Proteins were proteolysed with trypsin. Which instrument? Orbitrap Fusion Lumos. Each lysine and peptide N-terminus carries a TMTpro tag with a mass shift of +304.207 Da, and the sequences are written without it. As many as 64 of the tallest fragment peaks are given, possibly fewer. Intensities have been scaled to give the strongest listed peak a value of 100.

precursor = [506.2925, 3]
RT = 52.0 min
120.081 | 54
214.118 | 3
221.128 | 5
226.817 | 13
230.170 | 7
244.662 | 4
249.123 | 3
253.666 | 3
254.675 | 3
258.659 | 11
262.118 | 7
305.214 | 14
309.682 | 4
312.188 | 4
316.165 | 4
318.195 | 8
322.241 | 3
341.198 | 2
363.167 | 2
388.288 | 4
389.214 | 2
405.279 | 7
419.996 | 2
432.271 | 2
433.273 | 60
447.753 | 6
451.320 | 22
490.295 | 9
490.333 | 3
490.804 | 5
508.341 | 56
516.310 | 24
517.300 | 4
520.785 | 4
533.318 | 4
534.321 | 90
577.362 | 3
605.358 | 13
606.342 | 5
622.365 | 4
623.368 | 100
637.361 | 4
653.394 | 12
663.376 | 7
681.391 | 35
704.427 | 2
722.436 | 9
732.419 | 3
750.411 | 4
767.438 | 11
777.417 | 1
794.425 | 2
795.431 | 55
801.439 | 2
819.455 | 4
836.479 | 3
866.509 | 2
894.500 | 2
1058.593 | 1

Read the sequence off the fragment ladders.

Precursor at m/z 506.2925 and 3+, hence neutral mass 1515.856 Da.

Reading the y ions from the C-terminus, with water plus a proton (19.018) as the start:
y1 451.320: +432.302 = K(+304.21)
y2 508.341: +57.021 = G
y3 623.368: +115.027 = possibly D
y4 722.436: +99.068 = V
y5 836.479: +114.043 = N
The last y ion falls 680.38 short of MH+, which corresponds to an open gap

b ions: N-terminus first, starting mass one proton (1.007):
b1 433.273: +432.266 = Q with the terminal +304.21
b2 534.321: +101.048 = T
b3 681.391: +147.070 = F
b4 795.431: +114.040 = N
b5 894.500: +99.069 = V
The gap from the last b ion to the whole peptide (MH+, less water) is 604.35, which corresponds to an open gap

Together the steps give QTFNV[115.027 Da]GK, with each open stretch written as its mass.

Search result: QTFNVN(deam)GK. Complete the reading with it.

115.027: N(deam), 115.027 by calculation
The whole peptide comes to 1515.854 Da, against 1515.856 measured.

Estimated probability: 99%
What each peak is: 451.320 [y1+], 508.341 [y2+], 254.675 [y2++], 623.368 [y3+], 312.188 [y3++], 722.436 [y4+], 836.479 [y5+], 433.273 [b1+], 534.321 [b2+], 681.391 [b3+], 795.431 [b4+], 894.500 [b5+], 490.333 [y2-H2O+], 605.358 [y3-H2O+], 606.342 [y3-NH3+], 704.427 [y4-H2O+], 819.455 [y5-NH3+], 516.310 [b2-H2O+], 663.376 [b3-H2O+], 777.417 [b4-H2O+], 405.279 [a1+], 653.394 [a3+], 767.438 [a4+], 866.509 [a5+], 214.118 [NV internal], 221.128 [TF-CO internal], 249.123 [TF internal], 262.118 [FN internal], 363.167 [TFN internal], 120.081 [imm(F)], 305.214 [intact tag]